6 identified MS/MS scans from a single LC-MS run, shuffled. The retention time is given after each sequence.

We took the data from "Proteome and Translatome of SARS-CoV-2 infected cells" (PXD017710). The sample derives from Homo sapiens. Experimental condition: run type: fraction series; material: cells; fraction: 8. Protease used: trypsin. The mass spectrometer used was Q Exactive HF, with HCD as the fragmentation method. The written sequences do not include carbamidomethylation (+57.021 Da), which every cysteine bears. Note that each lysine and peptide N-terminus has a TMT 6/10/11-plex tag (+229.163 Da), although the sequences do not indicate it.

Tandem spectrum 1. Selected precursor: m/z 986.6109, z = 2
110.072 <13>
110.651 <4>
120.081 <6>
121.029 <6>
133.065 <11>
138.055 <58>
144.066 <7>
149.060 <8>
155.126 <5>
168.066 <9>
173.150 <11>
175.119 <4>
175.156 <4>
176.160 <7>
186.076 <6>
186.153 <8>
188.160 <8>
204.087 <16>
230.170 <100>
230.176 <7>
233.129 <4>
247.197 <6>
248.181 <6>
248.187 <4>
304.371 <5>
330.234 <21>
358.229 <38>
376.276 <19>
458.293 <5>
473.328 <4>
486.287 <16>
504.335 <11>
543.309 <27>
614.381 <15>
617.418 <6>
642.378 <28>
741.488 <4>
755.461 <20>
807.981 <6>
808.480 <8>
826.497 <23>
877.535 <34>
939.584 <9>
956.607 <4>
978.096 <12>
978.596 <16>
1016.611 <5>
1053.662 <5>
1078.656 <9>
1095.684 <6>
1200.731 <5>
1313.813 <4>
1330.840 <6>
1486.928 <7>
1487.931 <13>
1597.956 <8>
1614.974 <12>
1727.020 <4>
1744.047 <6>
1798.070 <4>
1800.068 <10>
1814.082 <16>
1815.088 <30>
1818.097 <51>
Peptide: QQGVLALRPYLQK (99%)
Assigned peaks:
110.072 <13> "n/a"
110.651 <4> "n/a"
120.081 <6> "n/a"
121.029 <6> "n/a"
133.065 <11> "n/a"
138.055 <58> "n/a"
144.066 <7> "n/a"
149.060 <8> "n/a"
155.126 <5> "n/a"
168.066 <9> "n/a"
173.150 <11> "n/a"
175.119 <4> "n/a"
175.156 <4> "n/a"
176.160 <7> "n/a"
186.076 <6> "n/a"
186.153 <8> "n/a"
188.160 <8> "n/a"
204.087 <16> "n/a"
230.170 <100> "whole tag"
230.176 <7> "n/a"
233.129 <4> "n/a"
247.197 <6> "n/a"
248.181 <6> "n/a"
248.187 <4> "n/a"
304.371 <5> "n/a"
330.234 <21> "a1"
358.229 <38> "b1"
376.276 <19> "y1"
458.293 <5> "a2"
473.328 <4> "n/a"
486.287 <16> "b2"
504.335 <11> "y2"
543.309 <27> "b3"
614.381 <15> "a4"
617.418 <6> "y3"
642.378 <28> "b4"
741.488 <4> "n/a"
755.461 <20> "b5"
807.981 <6> "n/a"
808.480 <8> "n/a"
826.497 <23> "b6"
877.535 <34> "y5"
939.584 <9> "b7"
956.607 <4> "n/a"
978.096 <12> "precursor-17^2"
978.596 <16> "precursor-17^2 isotope"
1016.611 <5> "y6-17"
1053.662 <5> "n/a"
1078.656 <9> "b8-17"
1095.684 <6> "b8"
1200.731 <5> "y8-17"
1313.813 <4> "y9-17"
1330.840 <6> "y9"
1486.928 <7> "y11"
1487.931 <13> "y11 isotope"
1597.956 <8> "y12-17"
1614.974 <12> "n/a"
1727.020 <4> "n/a"
1744.047 <6> "n/a"
1798.070 <4> "n/a"
1800.068 <10> "n/a"
1814.082 <16> "n/a"
1815.088 <30> "n/a"
1818.097 <51> "n/a"
Eluted at 82.5 min

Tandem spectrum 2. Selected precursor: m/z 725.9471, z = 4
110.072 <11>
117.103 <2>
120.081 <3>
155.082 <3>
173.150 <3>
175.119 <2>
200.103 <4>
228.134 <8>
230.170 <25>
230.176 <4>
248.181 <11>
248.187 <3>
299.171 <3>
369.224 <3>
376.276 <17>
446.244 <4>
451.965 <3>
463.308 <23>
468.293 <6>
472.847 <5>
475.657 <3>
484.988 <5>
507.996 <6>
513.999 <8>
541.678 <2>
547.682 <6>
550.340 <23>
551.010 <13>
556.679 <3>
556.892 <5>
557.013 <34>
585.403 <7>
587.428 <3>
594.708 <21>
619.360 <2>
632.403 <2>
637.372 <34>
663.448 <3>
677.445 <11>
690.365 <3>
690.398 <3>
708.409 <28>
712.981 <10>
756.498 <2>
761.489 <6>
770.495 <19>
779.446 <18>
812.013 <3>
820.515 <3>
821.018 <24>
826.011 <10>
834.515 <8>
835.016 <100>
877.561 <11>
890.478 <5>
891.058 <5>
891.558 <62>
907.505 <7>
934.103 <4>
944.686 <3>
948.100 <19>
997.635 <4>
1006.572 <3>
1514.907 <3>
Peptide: KKPAGPSVSELIVQAASSSK (99%)
Assigned peaks:
110.072 <11> "n/a"
117.103 <2> "n/a"
120.081 <3> "n/a"
155.082 <3> "internal-GP"
173.150 <3> "n/a"
175.119 <2> "n/a"
200.103 <4> "internal-QA"
228.134 <8> "internal-VQ"
230.170 <25> "whole tag"
230.176 <4> "n/a"
248.181 <11> "n/a"
248.187 <3> "n/a"
299.171 <3> "internal-VQA"
369.224 <3> "n/a"
376.276 <17> "y1"
446.244 <4> "n/a"
451.965 <3> "b7^3"
463.308 <23> "y2"
468.293 <6> "n/a"
472.847 <5> "b2^2"
475.657 <3> "n/a"
484.988 <5> "b8^3"
507.996 <6> "n/a"
513.999 <8> "b9^3"
541.678 <2> "n/a"
547.682 <6> "n/a"
550.340 <23> "y3"
551.010 <13> "n/a"
556.679 <3> "n/a"
556.892 <5> "b4^2"
557.013 <34> "b10^3"
585.403 <7> "b5^2"
587.428 <3> "b1"
594.708 <21> "b11^3"
619.360 <2> "y4-18"
632.403 <2> "b12^3"
637.372 <34> "y4"
663.448 <3> "n/a"
677.445 <11> "b7^2"
690.365 <3> "n/a"
690.398 <3> "y5-18"
708.409 <28> "y5"
712.981 <10> "n/a"
756.498 <2> "n/a"
761.489 <6> "b9-18^2"
770.495 <19> "b9^2"
779.446 <18> "y6"
812.013 <3> "n/a"
820.515 <3> "n/a"
821.018 <24> "n/a"
826.011 <10> "b10-18^2"
834.515 <8> "n/a"
835.016 <100> "b10^2"
877.561 <11> "n/a"
890.478 <5> "y7-17"
891.058 <5> "n/a"
891.558 <62> "b11^2"
907.505 <7> "y7"
934.103 <4> "n/a"
944.686 <3> "b2"
948.100 <19> "b12^2"
997.635 <4> "b13^2"
1006.572 <3> "y8"
1514.907 <3> "n/a"
Eluted at 88.2 min

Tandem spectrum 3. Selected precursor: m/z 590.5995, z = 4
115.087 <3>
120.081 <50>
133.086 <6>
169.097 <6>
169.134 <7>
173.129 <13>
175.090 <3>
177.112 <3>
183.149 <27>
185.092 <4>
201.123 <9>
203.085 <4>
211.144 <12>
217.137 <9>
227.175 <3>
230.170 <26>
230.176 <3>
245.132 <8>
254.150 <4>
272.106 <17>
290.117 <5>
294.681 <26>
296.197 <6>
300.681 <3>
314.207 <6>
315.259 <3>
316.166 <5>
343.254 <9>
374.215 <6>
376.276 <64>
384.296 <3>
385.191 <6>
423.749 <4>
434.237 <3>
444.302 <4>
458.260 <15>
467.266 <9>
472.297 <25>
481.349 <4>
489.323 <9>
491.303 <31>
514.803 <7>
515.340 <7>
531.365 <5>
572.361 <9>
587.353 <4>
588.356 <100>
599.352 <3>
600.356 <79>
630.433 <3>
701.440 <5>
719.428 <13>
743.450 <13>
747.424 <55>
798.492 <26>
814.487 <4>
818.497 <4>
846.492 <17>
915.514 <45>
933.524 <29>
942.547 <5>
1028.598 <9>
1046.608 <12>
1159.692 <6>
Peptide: LEQFVSILMASIPLPDK (99%)
Assigned peaks:
115.087 <3> "n/a"
120.081 <50> "imm F"
133.086 <6> "n/a"
169.097 <6> "n/a"
169.134 <7> "n/a"
173.129 <13> "internal-SI-28"
175.090 <3> "internal-MA-28"
177.112 <3> "n/a"
183.149 <27> "internal-IP-28"
185.092 <4> "n/a"
201.123 <9> "internal-SI"
203.085 <4> "internal-MA"
211.144 <12> "internal-IP"
217.137 <9> "internal-LM-28"
227.175 <3> "internal-IL"
230.170 <26> "whole tag"
230.176 <3> "n/a"
245.132 <8> "internal-LM"
254.150 <4> "n/a"
272.106 <17> "internal-MAS-18"
290.117 <5> "internal-MAS"
294.681 <26> "y3^2"
296.197 <6> "internal-SIL-18"
300.681 <3> "n/a"
314.207 <6> "internal-SIL"
315.259 <3> "a1"
316.166 <5> "internal-LMA"
343.254 <9> "b1"
374.215 <6> "n/a"
376.276 <64> "y1"
384.296 <3> "n/a"
385.191 <6> "n/a"
423.749 <4> "n/a"
434.237 <3> "n/a"
444.302 <4> "a2"
458.260 <15> "n/a"
467.266 <9> "n/a"
472.297 <25> "b2"
481.349 <4> "n/a"
489.323 <9> "n/a"
491.303 <31> "y2"
514.803 <7> "n/a"
515.340 <7> "n/a"
531.365 <5> "n/a"
572.361 <9> "a3"
587.353 <4> "n/a"
588.356 <100> "y3"
599.352 <3> "n/a"
600.356 <79> "b3"
630.433 <3> "n/a"
701.440 <5> "y4"
719.428 <13> "a4"
743.450 <13> "n/a"
747.424 <55> "b4"
798.492 <26> "y5"
814.487 <4> "n/a"
818.497 <4> "a5"
846.492 <17> "b5"
915.514 <45> "b6-18"
933.524 <29> "b6"
942.547 <5> "n/a"
1028.598 <9> "b7-18"
1046.608 <12> "b7"
1159.692 <6> "b8"
Eluted at 129.3 min

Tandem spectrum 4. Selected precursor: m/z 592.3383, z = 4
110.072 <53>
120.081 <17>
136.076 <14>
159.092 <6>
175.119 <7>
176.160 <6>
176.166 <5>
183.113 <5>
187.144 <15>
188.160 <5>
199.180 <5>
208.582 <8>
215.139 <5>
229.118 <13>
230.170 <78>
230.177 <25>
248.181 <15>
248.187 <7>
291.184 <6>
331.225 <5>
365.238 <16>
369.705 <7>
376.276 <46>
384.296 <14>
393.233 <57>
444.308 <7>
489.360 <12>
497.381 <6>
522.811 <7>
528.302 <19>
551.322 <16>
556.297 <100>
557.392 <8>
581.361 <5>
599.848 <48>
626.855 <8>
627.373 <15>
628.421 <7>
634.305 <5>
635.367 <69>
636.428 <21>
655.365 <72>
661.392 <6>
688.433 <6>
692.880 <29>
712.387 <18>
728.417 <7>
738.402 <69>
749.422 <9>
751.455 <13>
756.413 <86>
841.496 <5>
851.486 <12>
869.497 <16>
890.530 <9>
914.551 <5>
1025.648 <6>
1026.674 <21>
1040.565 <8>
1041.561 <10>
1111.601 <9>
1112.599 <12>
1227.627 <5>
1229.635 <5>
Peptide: YYVTIIDAPGHRDFIK (99%)
Assigned peaks:
110.072 <53> "imm H"
120.081 <17> "imm F"
136.076 <14> "imm Y"
159.092 <6> "n/a"
175.119 <7> "n/a"
176.160 <6> "n/a"
176.166 <5> "n/a"
183.113 <5> "n/a"
187.144 <15> "internal-TI-28"
188.160 <5> "n/a"
199.180 <5> "n/a"
208.582 <8> "n/a"
215.139 <5> "internal-TI"
229.118 <13> "internal-ID"
230.170 <78> "whole tag"
230.177 <25> "n/a"
248.181 <15> "n/a"
248.187 <7> "n/a"
291.184 <6> "n/a"
331.225 <5> "n/a"
365.238 <16> "a1"
369.705 <7> "n/a"
376.276 <46> "y1"
384.296 <14> "n/a"
393.233 <57> "b1"
444.308 <7> "n/a"
489.360 <12> "y2"
497.381 <6> "n/a"
522.811 <7> "y6^2"
528.302 <19> "a2"
551.322 <16> "y7^2"
556.297 <100> "b2"
557.392 <8> "n/a"
581.361 <5> "n/a"
599.848 <48> "y8^2"
626.855 <8> "y9-17^2"
627.373 <15> "a3"
628.421 <7> "n/a"
634.305 <5> "n/a"
635.367 <69> "y9^2"
636.428 <21> "y3"
655.365 <72> "b3"
661.392 <6> "n/a"
688.433 <6> "n/a"
692.880 <29> "y10^2"
712.387 <18> "n/a"
728.417 <7> "a4"
738.402 <69> "b4-18"
749.422 <9> "y11^2"
751.455 <13> "y4"
756.413 <86> "b4"
841.496 <5> "a5"
851.486 <12> "b5-18"
869.497 <16> "b5"
890.530 <9> "y5-17"
914.551 <5> "n/a"
1025.648 <6> "n/a"
1026.674 <21> "n/a"
1040.565 <8> "n/a"
1041.561 <10> "n/a"
1111.601 <9> "n/a"
1112.599 <12> "n/a"
1227.627 <5> "n/a"
1229.635 <5> "n/a"
Eluted at 88.2 min

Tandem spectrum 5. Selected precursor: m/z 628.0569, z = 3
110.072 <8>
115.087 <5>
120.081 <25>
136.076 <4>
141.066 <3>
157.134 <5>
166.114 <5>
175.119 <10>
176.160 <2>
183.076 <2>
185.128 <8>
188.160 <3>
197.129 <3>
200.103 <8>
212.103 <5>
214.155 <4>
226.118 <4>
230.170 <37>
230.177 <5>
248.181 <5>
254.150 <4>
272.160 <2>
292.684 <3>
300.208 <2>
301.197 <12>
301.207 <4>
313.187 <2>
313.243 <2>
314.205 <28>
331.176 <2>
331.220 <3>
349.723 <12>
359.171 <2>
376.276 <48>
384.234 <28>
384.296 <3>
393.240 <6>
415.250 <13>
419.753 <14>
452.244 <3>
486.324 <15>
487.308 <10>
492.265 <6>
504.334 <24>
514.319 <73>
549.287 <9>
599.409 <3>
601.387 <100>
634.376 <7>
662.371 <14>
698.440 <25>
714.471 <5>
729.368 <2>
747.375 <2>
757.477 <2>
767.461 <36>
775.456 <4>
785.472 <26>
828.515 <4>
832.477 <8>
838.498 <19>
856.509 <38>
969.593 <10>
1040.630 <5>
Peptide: ANVIASALAQIPQK (99%)
Assigned peaks:
110.072 <8> "n/a"
115.087 <5> "n/a"
120.081 <25> "n/a"
136.076 <4> "n/a"
141.066 <3> "n/a"
157.134 <5> "internal-IA-28"
166.114 <5> "n/a"
175.119 <10> "n/a"
176.160 <2> "n/a"
183.076 <2> "n/a"
185.128 <8> "internal-IA"
188.160 <3> "n/a"
197.129 <3> "n/a"
200.103 <8> "internal-AQ"
212.103 <5> "n/a"
214.155 <4> "n/a"
226.118 <4> "internal-PQ"
230.170 <37> "whole tag"
230.177 <5> "n/a"
248.181 <5> "n/a"
254.150 <4> "internal-IAS-18"
272.160 <2> "internal-IAS"
292.684 <3> "y3-17^2"
300.208 <2> "n/a"
301.197 <12> "y3^2"
301.207 <4> "b1"
313.187 <2> "internal-LAQ"
313.243 <2> "n/a"
314.205 <28> "n/a"
331.176 <2> "n/a"
331.220 <3> "n/a"
349.723 <12> "n/a"
359.171 <2> "n/a"
376.276 <48> "y1"
384.234 <28> "n/a"
384.296 <3> "n/a"
393.240 <6> "n/a"
415.250 <13> "b2"
419.753 <14> "n/a"
452.244 <3> "n/a"
486.324 <15> "a3"
487.308 <10> "y2-17"
492.265 <6> "n/a"
504.334 <24> "y2"
514.319 <73> "b3"
549.287 <9> "n/a"
599.409 <3> "n/a"
601.387 <100> "y3"
634.376 <7> "n/a"
662.371 <14> "n/a"
698.440 <25> "b5"
714.471 <5> "y4"
729.368 <2> "n/a"
747.375 <2> "n/a"
757.477 <2> "a6"
767.461 <36> "b6-18"
775.456 <4> "n/a"
785.472 <26> "b6"
828.515 <4> "a7"
832.477 <8> "n/a"
838.498 <19> "b7-18"
856.509 <38> "b7"
969.593 <10> "b8"
1040.630 <5> "b9"
Eluted at 121.2 min

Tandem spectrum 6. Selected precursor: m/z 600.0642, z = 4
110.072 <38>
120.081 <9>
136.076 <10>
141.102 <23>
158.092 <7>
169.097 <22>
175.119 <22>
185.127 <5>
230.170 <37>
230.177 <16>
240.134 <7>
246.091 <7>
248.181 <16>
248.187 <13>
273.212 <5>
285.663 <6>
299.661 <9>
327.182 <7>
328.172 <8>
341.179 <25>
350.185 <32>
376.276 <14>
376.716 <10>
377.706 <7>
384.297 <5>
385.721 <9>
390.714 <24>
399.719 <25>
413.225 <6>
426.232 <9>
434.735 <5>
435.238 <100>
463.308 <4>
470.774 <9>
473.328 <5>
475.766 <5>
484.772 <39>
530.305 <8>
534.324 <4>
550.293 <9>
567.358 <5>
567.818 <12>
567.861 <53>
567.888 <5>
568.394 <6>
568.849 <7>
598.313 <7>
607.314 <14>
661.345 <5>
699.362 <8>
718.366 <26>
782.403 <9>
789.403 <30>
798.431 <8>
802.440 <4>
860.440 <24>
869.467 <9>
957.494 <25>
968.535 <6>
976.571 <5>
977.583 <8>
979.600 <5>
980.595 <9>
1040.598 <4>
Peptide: SGSHTVAVMNVGAPAAGMNAAVR (99%)
Assigned peaks:
110.072 <38> "imm H"
120.081 <9> "n/a"
136.076 <10> "n/a"
141.102 <23> "internal-AP-28"
158.092 <7> "y1-17"
169.097 <22> "internal-AP"
175.119 <22> "y1"
185.127 <5> "n/a"
230.170 <37> "whole tag"
230.177 <16> "n/a"
240.134 <7> "internal-APA"
246.091 <7> "internal-MN"
248.181 <16> "n/a"
248.187 <13> "n/a"
273.212 <5> "n/a"
285.663 <6> "n/a"
299.661 <9> "b4^2"
327.182 <7> "n/a"
328.172 <8> "n/a"
341.179 <25> "b5-18^2"
350.185 <32> "b5^2"
376.276 <14> "n/a"
376.716 <10> "n/a"
377.706 <7> "n/a"
384.297 <5> "n/a"
385.721 <9> "n/a"
390.714 <24> "b6-18^2"
399.719 <25> "b6^2"
413.225 <6> "n/a"
426.232 <9> "b7-18^2"
434.735 <5> "n/a"
435.238 <100> "b7^2"
463.308 <4> "n/a"
470.774 <9> "n/a"
473.328 <5> "n/a"
475.766 <5> "b8-18^2"
484.772 <39> "b8^2"
530.305 <8> "y5"
534.324 <4> "n/a"
550.293 <9> "b9^2"
567.358 <5> "n/a"
567.818 <12> "n/a"
567.861 <53> "n/a"
567.888 <5> "n/a"
568.394 <6> "n/a"
568.849 <7> "n/a"
598.313 <7> "b4"
607.314 <14> "b10^2"
661.345 <5> "y6"
699.362 <8> "b5"
718.366 <26> "y7"
782.403 <9> "n/a"
789.403 <30> "y8"
798.431 <8> "b6"
802.440 <4> "n/a"
860.440 <24> "y9"
869.467 <9> "b7"
957.494 <25> "y10"
968.535 <6> "b8"
976.571 <5> "n/a"
977.583 <8> "n/a"
979.600 <5> "n/a"
980.595 <9> "n/a"
1040.598 <4> "n/a"
Eluted at 60.6 min